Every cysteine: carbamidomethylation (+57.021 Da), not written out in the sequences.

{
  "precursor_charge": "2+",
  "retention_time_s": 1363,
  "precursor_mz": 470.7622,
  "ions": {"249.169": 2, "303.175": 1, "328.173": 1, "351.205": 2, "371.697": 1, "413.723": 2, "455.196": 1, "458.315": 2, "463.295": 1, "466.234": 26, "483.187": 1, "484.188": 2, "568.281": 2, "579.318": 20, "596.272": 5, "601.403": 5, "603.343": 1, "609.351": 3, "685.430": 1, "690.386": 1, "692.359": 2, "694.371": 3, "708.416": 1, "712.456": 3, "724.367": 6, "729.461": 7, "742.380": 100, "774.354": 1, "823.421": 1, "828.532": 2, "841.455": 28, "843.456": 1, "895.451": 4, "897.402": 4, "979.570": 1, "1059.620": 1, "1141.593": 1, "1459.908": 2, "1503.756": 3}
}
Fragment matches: 351.21 is y3, 371.70 is y6 2+, 466.23 is y4, 579.32 is y5, 742.38 is y6, 841.46 is y7
Proposed peptides:
#1 VVYIN[Deamidated]GFK	99%
Calculated monoisotopic mass: 939.5066 Da; Error: +3.5 ppm; Protein: Cyclic nucleotide-binding domain-containing protein (AM587_10001915, W2JNG9); Measured neutral mass: 939.510 Da; Order not fixed by the main ion series: G6-K8

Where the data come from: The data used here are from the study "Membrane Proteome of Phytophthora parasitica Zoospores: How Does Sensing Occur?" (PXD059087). The sample under study is from Phytophthora nicotianae. Sample conditions: material: zoospore flagella membrane fraction; time: zoospore stage; medium: V8 liquid medium, then 2% water agar for 7 days, zoospores released in water; extract: membrane-enriched (Mem-PER), SDS-PAGE gel band in-gel tryptic digest. Digestion of the proteins employed trypsin. Spectra from timsTOF Pro.